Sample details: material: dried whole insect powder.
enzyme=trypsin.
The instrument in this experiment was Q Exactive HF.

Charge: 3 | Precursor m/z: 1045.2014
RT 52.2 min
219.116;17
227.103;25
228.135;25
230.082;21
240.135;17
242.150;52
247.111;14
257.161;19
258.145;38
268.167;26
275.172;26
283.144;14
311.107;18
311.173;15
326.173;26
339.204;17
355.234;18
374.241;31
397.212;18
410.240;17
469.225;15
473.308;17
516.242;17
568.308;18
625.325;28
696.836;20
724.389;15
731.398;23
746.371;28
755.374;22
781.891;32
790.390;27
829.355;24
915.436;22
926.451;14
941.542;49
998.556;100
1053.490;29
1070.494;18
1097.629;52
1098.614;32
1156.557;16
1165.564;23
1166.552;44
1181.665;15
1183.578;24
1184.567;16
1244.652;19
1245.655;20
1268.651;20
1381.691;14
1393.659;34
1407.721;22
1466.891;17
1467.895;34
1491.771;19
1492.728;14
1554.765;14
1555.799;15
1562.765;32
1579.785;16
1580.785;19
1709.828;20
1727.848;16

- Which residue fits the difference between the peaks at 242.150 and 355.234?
  Peak-to-peak difference 113.084; matches leucine or isoleucine (L/I), residue mass 113.084.

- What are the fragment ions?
  275.172: y2
374.241: y3
473.308: y4
731.398: y6
941.542: y8
998.556: y9
1097.629: y10
1244.652: y11
1407.721: y12
242.150: b2
355.234: b3
1070.494: b9
1183.578: b10
1579.785: b14
790.390: b14++
257.161: y2-H2O
258.145: y2-NH3
915.436: b8-H2O
1165.564: b10-H2O
1166.552: b10-NH3
696.836: b12-NH3++
746.371: b13-NH3++
1562.765: b14-NH3
781.891: b14-NH3++
1709.828: b15-NH3
219.116: internal AF
227.103: internal PE
228.135: internal LN
247.111: internal M[Oxidation]V
268.167: internal GPI
311.107: internal YM[Oxidation]
326.173: internal PEV
397.212: internal PEVA
1245.655: y11 M+1
1580.785: b14 M+1

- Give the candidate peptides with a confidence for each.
  1. QILNGEYDHLPEVAFYM[Oxidation]VGPIEEVVQK (confident)

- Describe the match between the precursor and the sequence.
  +11.0 ppm, based on a calculated m/z of 1045.1899.